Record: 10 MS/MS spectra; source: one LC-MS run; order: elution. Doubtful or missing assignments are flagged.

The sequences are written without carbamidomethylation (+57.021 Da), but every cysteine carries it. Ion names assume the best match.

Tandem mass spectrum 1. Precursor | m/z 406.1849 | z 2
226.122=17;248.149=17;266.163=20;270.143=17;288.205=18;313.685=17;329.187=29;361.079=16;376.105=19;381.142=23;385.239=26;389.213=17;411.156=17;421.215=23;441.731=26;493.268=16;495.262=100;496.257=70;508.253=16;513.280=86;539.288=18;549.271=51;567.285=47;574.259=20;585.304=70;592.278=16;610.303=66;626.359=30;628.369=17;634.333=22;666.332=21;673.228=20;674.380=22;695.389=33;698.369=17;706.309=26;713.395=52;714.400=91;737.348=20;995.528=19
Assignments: 389.213 (y_3 +VDR), 592.278 (y_5-NH3), 706.309 (y_6-H2O)
Peptide: SDGYVDR
Assignment confidence: 60%
Next best: other [40%]

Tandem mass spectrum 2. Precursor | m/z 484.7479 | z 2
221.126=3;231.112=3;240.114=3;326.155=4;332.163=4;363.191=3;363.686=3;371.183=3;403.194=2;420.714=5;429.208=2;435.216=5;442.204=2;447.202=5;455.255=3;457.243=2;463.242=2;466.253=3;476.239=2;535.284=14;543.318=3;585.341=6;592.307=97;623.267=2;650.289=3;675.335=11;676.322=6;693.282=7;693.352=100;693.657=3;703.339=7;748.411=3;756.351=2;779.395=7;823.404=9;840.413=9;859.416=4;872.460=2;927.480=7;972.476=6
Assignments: 535.284 (y_5), 592.307 (y_6 +G), 693.352 (y_7 +T), 840.413 (y_8 +F), 420.714 (y_8++), 675.335 (y_7-H2O), 676.322 (y_7-NH3)
Peptide: GAFTGATSTR
Assignment confidence: 90%
Next best: -

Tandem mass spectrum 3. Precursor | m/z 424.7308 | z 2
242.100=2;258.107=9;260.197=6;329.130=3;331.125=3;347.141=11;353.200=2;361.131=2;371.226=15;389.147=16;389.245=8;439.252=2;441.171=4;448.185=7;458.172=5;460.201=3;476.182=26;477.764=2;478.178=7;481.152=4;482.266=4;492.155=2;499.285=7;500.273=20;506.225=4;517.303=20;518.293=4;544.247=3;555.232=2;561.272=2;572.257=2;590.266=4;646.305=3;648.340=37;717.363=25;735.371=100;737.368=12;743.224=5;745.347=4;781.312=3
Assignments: 260.197 (y_2 +IK), 389.245 (y_3 +E), 517.303 (y_4 +Q), 648.340 (y_5 +M), 735.371 (y_6 +S), 371.226 (y_3-H2O), 499.285 (y_4-H2O), 500.273 (y_4-NH3), 717.363 (y_6-H2O), 258.107 (int QE), 329.130 (int SMQ-H2O), 347.141 (int SMQ), 389.147 (int MQE), 476.182 (int SMQE)
Peptide: LSMQEIK
Assignment confidence: 99%
Next best: -

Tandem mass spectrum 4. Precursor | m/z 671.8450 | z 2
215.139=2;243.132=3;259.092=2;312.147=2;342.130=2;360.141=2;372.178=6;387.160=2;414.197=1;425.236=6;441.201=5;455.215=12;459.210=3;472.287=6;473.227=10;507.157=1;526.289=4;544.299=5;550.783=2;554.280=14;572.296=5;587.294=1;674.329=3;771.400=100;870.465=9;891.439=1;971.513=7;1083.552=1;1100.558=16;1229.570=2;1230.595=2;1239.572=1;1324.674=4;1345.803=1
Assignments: 472.287 (y_4), 771.400 (y_7 +PSD), 870.465 (y_8 +V), 971.513 (y_9 +T), 1100.558 (y_10 +E), 550.783 (y_10++), 243.132 (b_2 +IE), 372.178 (b_3 +E), 473.227 (b_4 +T), 572.296 (b_5 +V), 1083.552 (y_10-NH3), 455.215 (b_4-H2O), 554.280 (b_5-H2O), 215.139 (a_2), 544.299 (a_5), 259.092 (int EE), 342.130 (int EET-H2O), 360.141 (int EET), 459.210 (int EETV)
Peptide: IEETVPSDSPLR
Assignment confidence: 90%
Next best: -

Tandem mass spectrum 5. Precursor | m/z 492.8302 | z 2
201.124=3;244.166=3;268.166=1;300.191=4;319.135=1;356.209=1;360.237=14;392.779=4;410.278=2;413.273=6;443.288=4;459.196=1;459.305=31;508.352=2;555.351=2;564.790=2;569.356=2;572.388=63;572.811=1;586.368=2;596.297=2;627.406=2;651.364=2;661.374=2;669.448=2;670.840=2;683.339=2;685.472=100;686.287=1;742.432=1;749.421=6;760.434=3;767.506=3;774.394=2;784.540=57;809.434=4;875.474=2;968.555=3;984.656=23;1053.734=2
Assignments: 360.237 (y_3 +GKR), 459.305 (y_4 +V), 572.388 (y_5 +L), 685.472 (y_6 +L), 784.540 (y_7 +V), 392.779 (y_7++), 201.124 (b_2 +SL), 300.191 (b_3 +V), 413.273 (b_4 +L), 555.351 (y_5-NH3), 767.506 (y_7-NH3), 508.352 (b_5-H2O), 984.656 (precursor)
Peptide: SLVLLVGKR
Assignment confidence: 99%
Next best: -

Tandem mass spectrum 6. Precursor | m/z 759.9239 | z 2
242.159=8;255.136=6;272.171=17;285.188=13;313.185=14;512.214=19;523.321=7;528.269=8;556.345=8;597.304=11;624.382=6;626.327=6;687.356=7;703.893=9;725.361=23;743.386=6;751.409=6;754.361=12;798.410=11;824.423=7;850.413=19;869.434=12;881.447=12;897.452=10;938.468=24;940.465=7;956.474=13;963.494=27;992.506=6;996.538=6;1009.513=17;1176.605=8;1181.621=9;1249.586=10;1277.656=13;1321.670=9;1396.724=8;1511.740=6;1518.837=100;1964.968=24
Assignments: 687.356 (y_5), 850.413 (y_6 +Y), 963.494 (y_7 +I), 1176.605 (y_9 +NV), 1277.656 (y_10 +T), 556.345 (b_5), 751.409 (precursor-NH3++), 1518.837 (precursor)
Peptide: LKTNVIYTYFTR
Assignment confidence: 90%
Next best: -

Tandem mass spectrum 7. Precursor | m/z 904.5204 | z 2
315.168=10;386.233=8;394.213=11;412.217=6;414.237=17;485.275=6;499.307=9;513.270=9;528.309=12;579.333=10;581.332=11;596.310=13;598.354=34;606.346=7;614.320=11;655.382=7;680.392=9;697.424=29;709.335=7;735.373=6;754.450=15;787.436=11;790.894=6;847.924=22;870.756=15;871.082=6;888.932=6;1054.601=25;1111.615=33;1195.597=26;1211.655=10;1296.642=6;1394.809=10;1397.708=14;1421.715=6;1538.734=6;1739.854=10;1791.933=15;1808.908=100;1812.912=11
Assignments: 787.436 (y_7), 1054.601 (y_10 +PGL), 1111.615 (y_11 +G), 1394.809 (y_14 +LAV), 315.168 (b_3 +SNI), 414.237 (b_4 +V), 598.354 (b_6 +LA), 697.424 (b_7 +V), 754.450 (b_8 +G), 655.382 (y_6-H2O), 581.332 (b_6-NH3)
Peptide: SNIVLAVGPGLNIDQAVK
Assignment confidence: 90%
Next best: -

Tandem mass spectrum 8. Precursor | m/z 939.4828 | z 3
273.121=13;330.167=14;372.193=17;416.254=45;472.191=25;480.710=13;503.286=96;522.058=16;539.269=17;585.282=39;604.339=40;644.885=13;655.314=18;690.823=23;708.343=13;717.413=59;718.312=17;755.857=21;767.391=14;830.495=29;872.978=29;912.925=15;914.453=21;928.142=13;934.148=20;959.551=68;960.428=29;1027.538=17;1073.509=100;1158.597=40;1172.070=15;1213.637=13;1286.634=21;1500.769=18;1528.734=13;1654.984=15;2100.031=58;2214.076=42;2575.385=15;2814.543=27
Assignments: 416.254 (y_4), 503.286 (y_5 +S), 604.339 (y_6 +T), 717.413 (y_7 +I), 830.495 (y_8 +I), 959.551 (y_9 +E), 273.121 (b_3 +NSA), 372.193 (b_4 +V), 718.312 (b_7 +TNM), 960.428 (b_9 +NQ), 1073.509 (b_10 +I), 1528.734 (b_15), 2100.031 (b_20), 330.167 (int SIE)
Peptide: NSAVTNMNQIPASSIESIEIITSPTAK
Assignment confidence: 90%
Next best: -

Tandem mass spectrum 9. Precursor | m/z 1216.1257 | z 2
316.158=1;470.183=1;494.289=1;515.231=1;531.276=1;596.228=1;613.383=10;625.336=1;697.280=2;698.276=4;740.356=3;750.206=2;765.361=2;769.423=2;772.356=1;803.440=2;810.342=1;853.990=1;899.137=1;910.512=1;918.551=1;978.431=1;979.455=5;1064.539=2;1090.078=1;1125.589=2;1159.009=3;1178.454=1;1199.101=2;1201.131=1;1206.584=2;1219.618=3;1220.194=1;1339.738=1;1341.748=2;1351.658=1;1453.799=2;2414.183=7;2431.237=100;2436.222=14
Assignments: 596.228 (y_5), 697.280 (y_6 +T), 613.383 (b_5), 1453.799 (b_13), 1125.589 (b_21++), 2431.237 (precursor)
Peptide: RVFPIPTNAMVLNPALTQNDGY
Assignment confidence: 90%
Next best: -

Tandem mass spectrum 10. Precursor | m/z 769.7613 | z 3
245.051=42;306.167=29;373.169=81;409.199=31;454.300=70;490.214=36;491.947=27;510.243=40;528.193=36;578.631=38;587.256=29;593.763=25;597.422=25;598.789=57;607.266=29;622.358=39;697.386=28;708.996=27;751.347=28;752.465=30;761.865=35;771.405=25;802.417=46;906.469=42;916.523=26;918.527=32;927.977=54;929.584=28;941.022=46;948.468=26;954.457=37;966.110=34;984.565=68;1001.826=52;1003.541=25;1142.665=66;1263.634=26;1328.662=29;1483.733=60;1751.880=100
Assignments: 802.417 (y_7), 454.300 (b_4), 752.465 (b_7 +VAQ), 984.565 (b_9-H2O)
Peptide: IIVQVAQSYYNLLGLDEQLK
Assignment confidence: 60%
Next best: other [40%]

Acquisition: The analysed material came from Flavobacterium johnsoniae. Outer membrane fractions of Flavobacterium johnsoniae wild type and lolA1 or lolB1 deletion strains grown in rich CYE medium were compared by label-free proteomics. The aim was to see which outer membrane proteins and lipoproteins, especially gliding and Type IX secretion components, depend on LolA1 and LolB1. Proteolysis: trypsin. What were the spectra measured on? timsTOF Pro.